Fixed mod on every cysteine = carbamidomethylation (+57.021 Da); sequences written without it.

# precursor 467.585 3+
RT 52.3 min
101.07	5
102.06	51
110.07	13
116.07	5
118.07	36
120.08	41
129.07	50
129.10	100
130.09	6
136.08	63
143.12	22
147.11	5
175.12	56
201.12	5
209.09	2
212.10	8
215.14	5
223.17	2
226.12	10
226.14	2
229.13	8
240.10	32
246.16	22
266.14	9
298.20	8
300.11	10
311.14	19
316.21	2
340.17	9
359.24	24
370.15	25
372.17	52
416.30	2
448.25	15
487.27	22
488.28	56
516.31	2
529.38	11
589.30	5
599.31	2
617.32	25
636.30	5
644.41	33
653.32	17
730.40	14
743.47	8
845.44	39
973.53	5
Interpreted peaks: {"immonium Q": 101.07, "a1": 102.06, "y1": 175.12, "y2-NH3": 229.13, "b2-H2O": 240.10, "y2": 246.16, "b3-H2O": 311.14, "y3": 359.24, "y8 2+": 487.27, "y4": 488.28, "y5-H2O": 599.31, "y5": 617.32, "b6-H2O": 653.32, "y6": 730.40, "y7": 845.44, "y8": 973.53}
Assignment: EQAVKDLEEIAR
Chance of being right: 99%
Alternative assignments: none close
Modified residues: none
Monoisotopic mass: 1399.7307 Da
Share of listed intensity explained: 41%
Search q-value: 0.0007
Protein: At4g33625 (At4g33625, Q8GXK1)
Position in protein: 170-181
Protein's organism: Arabidopsis thaliana
Measured neutral mass: 1399.733 Da
Order taken from the database: E1-V4

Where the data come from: The sample originates from Arabidopsis thaliana. Recorded for this sample: strain: Col-0; material: roots; treatment: naphthyl acetic acid; dose: 5 µM; time: 3 days after treatment (17 days growth); medium: 0.3x Murashige and Skoog, 1% sucrose, liquid; extract: anti-GFP co-immunoprecipitation of crosslinked microsomes. Enzyme: trypsin. The mass spectrometer used for acquisition was Q Exactive.